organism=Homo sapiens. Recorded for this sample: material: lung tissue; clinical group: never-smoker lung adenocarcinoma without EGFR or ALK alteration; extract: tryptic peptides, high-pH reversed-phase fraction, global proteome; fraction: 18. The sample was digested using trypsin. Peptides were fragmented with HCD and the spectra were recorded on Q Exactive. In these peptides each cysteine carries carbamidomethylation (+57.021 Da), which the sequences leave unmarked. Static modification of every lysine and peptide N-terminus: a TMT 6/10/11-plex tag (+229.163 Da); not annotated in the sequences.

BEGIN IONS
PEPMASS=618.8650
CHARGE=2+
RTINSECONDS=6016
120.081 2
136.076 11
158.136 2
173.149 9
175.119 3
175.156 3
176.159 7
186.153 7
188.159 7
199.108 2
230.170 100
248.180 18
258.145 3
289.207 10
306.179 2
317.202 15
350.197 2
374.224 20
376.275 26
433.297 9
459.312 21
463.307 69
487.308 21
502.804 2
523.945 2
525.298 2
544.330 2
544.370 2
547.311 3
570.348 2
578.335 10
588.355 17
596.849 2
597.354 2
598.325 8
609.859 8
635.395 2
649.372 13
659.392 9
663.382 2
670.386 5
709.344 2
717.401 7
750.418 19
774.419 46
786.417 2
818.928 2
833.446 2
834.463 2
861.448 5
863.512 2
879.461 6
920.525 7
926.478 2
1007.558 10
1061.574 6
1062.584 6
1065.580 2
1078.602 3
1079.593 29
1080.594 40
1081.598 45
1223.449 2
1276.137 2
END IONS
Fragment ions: y1 at 376.275 | y2 at 463.307 | y3 at 578.335 | y4 at 649.372 | y5 at 750.418 | y7 at 920.525 | b1 at 317.202 | b2 at 374.224 | b3 at 487.308 | b4 at 588.355 | b5 at 659.392 | b6 at 774.419 | b7 at 861.448 | b4-H2O at 570.348 | a1 at 289.207 | a3 at 459.312 | parent-H2O^2 at 609.859 | tag ion at 230.170
Call: SGLTADSK, probability 0.99
Modifications: only the fixed ones | Elemental formula: C47[13C]8H95N11[15N]2O18 | Matched intensity: 59% | Bonds covered: 7 of 7 | From protein: Bone morphogenetic protein 1 (BMP1, P13497) | Protein positions: 653-660 | Taxon: Homo sapiens | Observed mass: 1235.715 Da